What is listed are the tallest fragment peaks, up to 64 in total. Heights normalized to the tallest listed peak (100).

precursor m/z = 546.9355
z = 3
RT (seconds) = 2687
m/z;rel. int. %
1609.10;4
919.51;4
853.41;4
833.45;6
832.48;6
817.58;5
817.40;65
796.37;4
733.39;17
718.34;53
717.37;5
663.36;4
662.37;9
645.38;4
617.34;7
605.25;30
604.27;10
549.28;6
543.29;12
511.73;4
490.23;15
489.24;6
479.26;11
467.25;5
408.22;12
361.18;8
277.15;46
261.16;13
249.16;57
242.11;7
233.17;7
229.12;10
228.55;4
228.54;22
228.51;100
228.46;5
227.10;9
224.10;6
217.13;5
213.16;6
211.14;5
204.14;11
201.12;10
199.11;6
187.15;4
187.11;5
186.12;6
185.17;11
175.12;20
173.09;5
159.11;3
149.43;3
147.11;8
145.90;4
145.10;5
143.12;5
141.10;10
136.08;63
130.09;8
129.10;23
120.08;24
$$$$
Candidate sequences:
#1 K(+57.02)VFANPEDC(+57.02)VAFGK [0.35]
#2 KVFANPEDC(+57.02)VAFGK(+57.02) [0.20]
#3 (+57.02)-KVFANPEDC(+57.02)VAFGK [0.10]
The peaks do not settle the modification site.
Measured neutral mass: 1637.785 Da
Peak identities (first sequence): 120.08 immonium F; 129.10 y1-H2O; 130.09 y1-NH3; 147.11 y1; 186.12 y2-H2O; 187.11 y2-NH3; 204.14 y2; 261.16 y5 2+; 511.73 y9 2+; 604.27 y11 2+; 617.34 b5; 718.34 b12 2+; 796.37 y7

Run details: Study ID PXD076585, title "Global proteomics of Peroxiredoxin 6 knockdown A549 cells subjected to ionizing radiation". In terms of species, the sample is from Homo sapiens. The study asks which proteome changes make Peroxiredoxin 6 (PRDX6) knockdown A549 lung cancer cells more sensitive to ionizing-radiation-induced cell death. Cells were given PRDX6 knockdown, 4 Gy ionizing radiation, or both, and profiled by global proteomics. The sample: strain: A549; material: cells. Proteins were subjected to digestion with trypsin. Measured on Orbitrap Exploris 480 (HCD).